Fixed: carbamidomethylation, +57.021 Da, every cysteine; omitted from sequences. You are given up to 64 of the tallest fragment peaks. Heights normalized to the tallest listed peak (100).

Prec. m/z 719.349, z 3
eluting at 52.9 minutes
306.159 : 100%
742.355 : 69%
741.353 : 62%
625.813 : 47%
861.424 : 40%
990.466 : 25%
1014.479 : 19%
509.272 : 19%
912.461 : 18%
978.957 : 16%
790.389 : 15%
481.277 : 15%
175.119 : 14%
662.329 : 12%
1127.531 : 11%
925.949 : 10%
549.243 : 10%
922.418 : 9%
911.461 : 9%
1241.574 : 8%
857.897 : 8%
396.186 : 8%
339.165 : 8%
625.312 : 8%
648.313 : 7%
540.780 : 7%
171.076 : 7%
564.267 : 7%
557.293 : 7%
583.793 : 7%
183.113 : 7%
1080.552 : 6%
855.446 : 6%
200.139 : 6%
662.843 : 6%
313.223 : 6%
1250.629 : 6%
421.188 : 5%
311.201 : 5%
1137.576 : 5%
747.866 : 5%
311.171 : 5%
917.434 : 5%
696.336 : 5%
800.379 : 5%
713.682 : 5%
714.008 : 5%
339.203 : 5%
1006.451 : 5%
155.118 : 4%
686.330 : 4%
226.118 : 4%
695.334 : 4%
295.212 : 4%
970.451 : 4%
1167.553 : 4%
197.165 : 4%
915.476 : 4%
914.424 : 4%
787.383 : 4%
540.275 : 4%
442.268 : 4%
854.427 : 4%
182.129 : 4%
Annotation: 175.12 = y1, 306.16 = y2, 421.19 = y3, 549.24 = y4, 662.33 = y5, 790.39 = y6, 861.42 = y7, 990.47 = y8, 1127.53 = y9, 564.27 = y9(2+), 1241.57 = y10, 800.38 = y13(2+), 857.90 = y14(2+), 922.42 = y15(2+), 978.96 = y16(2+), 1014.48 = y17(2+), 200.14 = b2, 313.22 = b3, 442.27 = b4, 557.29 = b5, 686.33 = b6, 787.38 = b7, 915.48 = b8, 583.79 = b10(2+), 648.31 = b11(2+), 747.87 = b13(2+), 925.95 = b16(2+), 970.45 = y16-NH3(2+), 182.13 = b2-H2O, 183.11 = b2-NH3, 295.21 = b3-H2O, 917.43 = b16-NH3(2+), 713.68 = precursor-NH3(3+)
Sequences that fit:
#1 KALEDETKNHEAQIQDMR (prob. 0.99)
Elemental formula: C88H146N28O33S | Theoretical neutral mass: 2155.0328 Da | Backbone bonds with an ion: 17 of 17 | Protein: Myosin-10 (Myh10, Q61879) | Taxon: Mus musculus | Neutral mass: 2155.025 Da

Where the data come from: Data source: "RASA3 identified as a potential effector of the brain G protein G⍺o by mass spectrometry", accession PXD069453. Sample source (organism): Mus musculus. Recorded for this sample: material: whole brain lysate immunoprecipitate; treatment: anti-Gαo IP, GTPγS; dose: 100 µM nucleotide; extract: gel plug in-gel tryptic digest. Digestion was done with trypsin. The measurements were made on Q Exactive Plus.